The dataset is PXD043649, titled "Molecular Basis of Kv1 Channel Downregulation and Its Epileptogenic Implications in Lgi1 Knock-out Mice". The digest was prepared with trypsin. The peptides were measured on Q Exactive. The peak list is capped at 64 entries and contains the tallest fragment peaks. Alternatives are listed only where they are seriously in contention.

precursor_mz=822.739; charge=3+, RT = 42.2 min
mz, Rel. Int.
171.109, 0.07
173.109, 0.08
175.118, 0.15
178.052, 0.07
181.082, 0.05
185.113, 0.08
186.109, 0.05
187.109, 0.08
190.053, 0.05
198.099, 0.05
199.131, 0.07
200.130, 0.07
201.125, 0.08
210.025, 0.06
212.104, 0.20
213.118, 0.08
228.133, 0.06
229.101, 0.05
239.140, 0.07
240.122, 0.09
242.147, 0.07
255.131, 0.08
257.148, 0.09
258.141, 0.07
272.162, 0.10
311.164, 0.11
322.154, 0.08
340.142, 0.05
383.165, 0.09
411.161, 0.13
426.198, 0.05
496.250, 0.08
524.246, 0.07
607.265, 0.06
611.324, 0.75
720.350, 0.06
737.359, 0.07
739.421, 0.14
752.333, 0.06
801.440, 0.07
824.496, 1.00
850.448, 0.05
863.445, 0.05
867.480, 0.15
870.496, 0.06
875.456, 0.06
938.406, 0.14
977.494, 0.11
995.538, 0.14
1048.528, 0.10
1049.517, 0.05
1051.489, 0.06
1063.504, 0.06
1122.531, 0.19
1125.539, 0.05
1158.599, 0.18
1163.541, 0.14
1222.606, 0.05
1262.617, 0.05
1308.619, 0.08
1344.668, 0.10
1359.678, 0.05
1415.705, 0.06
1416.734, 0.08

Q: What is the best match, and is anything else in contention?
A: ASDHINNWLAWYQQKPGNAPR (confidence 99%)

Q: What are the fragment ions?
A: 175.118 (y1); 383.165 (a4); 411.161 (b4); 496.250 (a5); 524.246 (b5); 611.324 (y6); 739.421 (y7); 752.333 (b7); 850.448 (y8-NH3); 867.480 (y8); 938.406 (b8); 995.538 (y9); 1051.489 (b9); 1122.531 (b10); 1158.599 (y10); 1308.619 (b11); 1344.668 (y11); 1415.705 (y12)

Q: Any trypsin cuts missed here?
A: No missed sites.